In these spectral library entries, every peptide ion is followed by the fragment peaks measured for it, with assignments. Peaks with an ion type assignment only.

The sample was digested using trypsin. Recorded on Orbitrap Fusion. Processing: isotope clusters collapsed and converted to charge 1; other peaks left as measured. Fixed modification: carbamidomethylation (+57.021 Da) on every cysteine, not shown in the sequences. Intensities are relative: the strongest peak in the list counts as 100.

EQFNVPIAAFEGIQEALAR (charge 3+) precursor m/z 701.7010
(120.081, 100)[immonium F] (175.119, 17)[y1] (240.097, 6)[b2-H2O] (246.156, 12)[y2] (258.109, 10)[b2]
(262.118, 8)[FN internal] (277.118, 9)[FE internal] (430.278, 9)[y4] (559.321, 21)[y5] (600.275, 11)[b5-H2O]
(618.287, 19)[b5] (670.347, 9)[y6-NH3] (687.374, 25)[y6] (857.474, 51)[y8] (986.531, 23)[y9]
Match confidence: near certain, 99%

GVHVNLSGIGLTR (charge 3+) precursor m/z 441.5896
(110.071, 15)[immonium H] (129.102, 16)[a2] (143.117, 25)[GI-CO internal] (171.114, 8)[GI internal] (175.119, 18)[y1]
(228.135, 6)[NL internal] (259.140, 9)[y2-NH3] (276.171, 6)[y2] (294.157, 14)[b3] (351.177, 4)[HVN internal]
(389.252, 6)[y3] (393.224, 9)[b4] (446.271, 100)[y4] (489.265, 35)[b5-H2O] (507.269, 13)[b5]
(559.355, 7)[y5] (602.349, 12)[b6-H2O] (616.376, 30)[y6] (620.352, 13)[b6] (746.393, 7)[b8-H2O]
(764.401, 13)[b8]
Match confidence: near certain, 99%